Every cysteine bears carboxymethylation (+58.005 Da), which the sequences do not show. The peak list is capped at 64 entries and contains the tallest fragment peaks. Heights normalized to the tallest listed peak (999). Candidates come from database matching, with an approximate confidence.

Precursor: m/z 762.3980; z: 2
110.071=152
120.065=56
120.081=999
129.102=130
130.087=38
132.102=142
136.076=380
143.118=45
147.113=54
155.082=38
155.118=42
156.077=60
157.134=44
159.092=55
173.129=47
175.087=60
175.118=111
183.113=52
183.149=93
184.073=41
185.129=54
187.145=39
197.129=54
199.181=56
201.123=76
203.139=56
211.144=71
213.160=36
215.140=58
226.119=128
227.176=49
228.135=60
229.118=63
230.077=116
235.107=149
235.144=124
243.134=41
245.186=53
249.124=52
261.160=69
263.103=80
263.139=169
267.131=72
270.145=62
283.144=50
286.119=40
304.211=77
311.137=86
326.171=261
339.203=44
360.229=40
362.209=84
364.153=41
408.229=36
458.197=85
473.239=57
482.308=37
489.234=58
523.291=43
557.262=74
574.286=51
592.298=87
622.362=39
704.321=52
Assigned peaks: y1 at 120.065 | imm. F at 120.081 | imm. Y at 136.076 | a2 at 235.144 | y2-H2O at 249.124 | b2 at 263.139 | y2 at 267.131 | internal PLD at 326.171 | internal VLF at 360.229 | b3 at 362.209 | y3-H2O at 364.153 | internal LFF at 408.229 | internal PLDF at 473.239 | internal YPLD at 489.234 | y5-H2O at 574.286 | y5 at 592.298 | b5 at 622.362
Candidate: YVVLFFYPLDFT
Match confidence: 0.75
Other candidates: -
Neutral mass: 1522.781 Da

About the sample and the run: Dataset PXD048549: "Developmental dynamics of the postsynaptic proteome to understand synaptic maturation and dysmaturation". Species listed for the study: Callithrix jacchus and Mus musculus. Proteolysis was carried out with trypsin. Measured on Q Exactive HF-X (HCD).